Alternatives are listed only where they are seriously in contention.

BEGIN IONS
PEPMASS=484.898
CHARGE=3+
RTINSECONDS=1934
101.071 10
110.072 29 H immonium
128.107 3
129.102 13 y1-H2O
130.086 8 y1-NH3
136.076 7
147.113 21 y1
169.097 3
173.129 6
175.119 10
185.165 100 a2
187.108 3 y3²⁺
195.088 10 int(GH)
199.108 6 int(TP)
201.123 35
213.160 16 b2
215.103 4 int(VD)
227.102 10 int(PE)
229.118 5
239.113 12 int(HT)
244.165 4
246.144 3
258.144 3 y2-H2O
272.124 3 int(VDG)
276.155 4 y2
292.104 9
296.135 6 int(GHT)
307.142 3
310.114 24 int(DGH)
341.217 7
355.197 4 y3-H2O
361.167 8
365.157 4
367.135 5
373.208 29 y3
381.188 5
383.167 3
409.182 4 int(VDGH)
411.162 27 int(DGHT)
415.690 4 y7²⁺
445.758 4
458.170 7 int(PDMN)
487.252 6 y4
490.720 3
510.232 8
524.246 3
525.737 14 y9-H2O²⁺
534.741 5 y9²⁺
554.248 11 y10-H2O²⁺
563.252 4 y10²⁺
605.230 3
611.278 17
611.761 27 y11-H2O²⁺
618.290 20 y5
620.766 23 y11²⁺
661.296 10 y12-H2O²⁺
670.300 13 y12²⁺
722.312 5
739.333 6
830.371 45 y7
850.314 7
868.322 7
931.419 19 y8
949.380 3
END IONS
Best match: LVDGHTPDMNPEK
Chance of being right: 99%
Chemical formula: C61H97N17O22S; Theoretical neutral mass: 1451.6715 Da; Matched intensity: 73%; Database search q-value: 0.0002; Protein match: Arginine kinase (PLOB_00011078, A0ABN8QZ33); Location: 137-149; Observed mass: 1451.672 Da

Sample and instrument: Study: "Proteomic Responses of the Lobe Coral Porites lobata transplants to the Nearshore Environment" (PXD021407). Organism of origin: Porites lobata. Coral host S9 fraction in 6 M urea, centrifuged to remove zooxanthellae; reduced, alkylated, trypsin-digested; nanoLC C18 (5-35% acetonitrile, 90 min) on Q Exactive, top-20 DDA, triplicate injections, QC every 5th injection. Recorded for this sample: material: coral fragment; extract: host S9 post-mitochondrial protein fraction, tryptic digest. Digestion of the proteins employed trypsin. Instrument used: Q Exactive. Fragmentation used: HCD.